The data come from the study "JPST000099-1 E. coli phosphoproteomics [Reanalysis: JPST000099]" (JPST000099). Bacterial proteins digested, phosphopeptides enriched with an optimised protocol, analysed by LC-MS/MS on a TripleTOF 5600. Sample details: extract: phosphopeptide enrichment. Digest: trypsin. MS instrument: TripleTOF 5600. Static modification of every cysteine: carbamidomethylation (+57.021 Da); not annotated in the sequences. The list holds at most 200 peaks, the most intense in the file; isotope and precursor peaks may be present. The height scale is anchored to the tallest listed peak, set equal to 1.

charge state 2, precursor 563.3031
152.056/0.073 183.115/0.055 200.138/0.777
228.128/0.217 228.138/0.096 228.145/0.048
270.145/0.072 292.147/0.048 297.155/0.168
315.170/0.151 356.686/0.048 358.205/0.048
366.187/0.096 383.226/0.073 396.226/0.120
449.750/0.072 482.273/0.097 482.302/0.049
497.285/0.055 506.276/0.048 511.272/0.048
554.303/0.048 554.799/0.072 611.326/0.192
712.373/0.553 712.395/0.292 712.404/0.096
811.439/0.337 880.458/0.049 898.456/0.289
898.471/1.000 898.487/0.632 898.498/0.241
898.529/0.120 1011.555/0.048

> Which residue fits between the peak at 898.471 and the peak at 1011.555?
The distance between the peaks is 113.084, which fits the residue mass of leucine or isoleucine (L/I), 113.084.

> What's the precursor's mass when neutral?
(m/z − 1.00728) × 2 = 1124.592 Da.

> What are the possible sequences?
NISVTEVHAR, probability 0.99

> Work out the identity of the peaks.
a2 (200.138), b2 (228.138), y2-H2O (228.145), b3-H2O (297.155), b3 (315.170), y6 2+ (356.686), y3-NH3 (366.187), b4-H2O (396.226), y4 (482.273), y9-H2O 2+ (497.285), y9 2+ (506.276), parent-H2O 2+ (554.303), parent-NH3 2+ (554.799), y5 (611.326), y6 (712.373), y7 (811.439), b8 (880.458), y8 (898.471), y9 (1011.555)

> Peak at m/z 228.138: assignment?
Assignment for m/z 228.138: b2, i.e. the first 2 residues (NI), charge 1+.